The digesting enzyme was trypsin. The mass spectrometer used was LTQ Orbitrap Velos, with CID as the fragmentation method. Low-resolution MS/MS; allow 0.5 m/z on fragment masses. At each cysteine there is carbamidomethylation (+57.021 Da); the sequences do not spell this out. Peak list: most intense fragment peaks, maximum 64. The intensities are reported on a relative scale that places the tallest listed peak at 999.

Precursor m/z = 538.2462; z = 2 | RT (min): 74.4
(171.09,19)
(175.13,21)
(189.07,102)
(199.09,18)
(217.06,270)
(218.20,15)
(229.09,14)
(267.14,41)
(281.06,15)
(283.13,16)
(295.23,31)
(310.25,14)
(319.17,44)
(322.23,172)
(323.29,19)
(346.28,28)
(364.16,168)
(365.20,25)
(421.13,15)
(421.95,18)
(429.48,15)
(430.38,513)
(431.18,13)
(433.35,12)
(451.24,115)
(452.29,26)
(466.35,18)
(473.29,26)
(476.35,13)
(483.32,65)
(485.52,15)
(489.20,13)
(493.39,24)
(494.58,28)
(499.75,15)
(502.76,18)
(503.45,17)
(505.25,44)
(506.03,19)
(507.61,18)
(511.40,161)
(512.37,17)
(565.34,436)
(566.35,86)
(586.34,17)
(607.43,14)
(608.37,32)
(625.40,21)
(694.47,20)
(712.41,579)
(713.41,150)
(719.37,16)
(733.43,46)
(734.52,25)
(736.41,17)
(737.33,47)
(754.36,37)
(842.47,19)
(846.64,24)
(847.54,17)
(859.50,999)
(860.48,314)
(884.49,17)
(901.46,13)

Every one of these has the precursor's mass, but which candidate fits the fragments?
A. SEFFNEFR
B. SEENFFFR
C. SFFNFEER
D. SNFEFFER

Option A.

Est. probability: 99%
Fragment assignments:
| m/z | ion |
|---|---|
| 175.13 | y(1) |
| 189.07 | a(2) |
| 217.06 | b(2) |
| 322.23 | y(2) |
| 346.28 | b(3)-H2O |
| 364.16 | b(3) |
| 365.20 | b(3) iso1 |
| 430.38 | y(6) 2+ |
| 451.24 | y(3) |
| 452.29 | y(3) iso1 |
| 483.32 | a(4) |
| 493.39 | b(4)-H2O |
| 511.40 | b(4) |
| 512.37 | b(4) iso1 |
| 565.34 | y(4) |
| 566.35 | y(4) iso1 |
| 608.37 | b(5)-NH3 |
| 625.40 | b(5) |
| 712.41 | y(5) |
| 713.41 | y(5) iso1 |
| 737.33 | b(6)-NH3 |
| 754.36 | b(6) |
| 859.50 | y(6) |
| 860.48 | y(6) iso1 |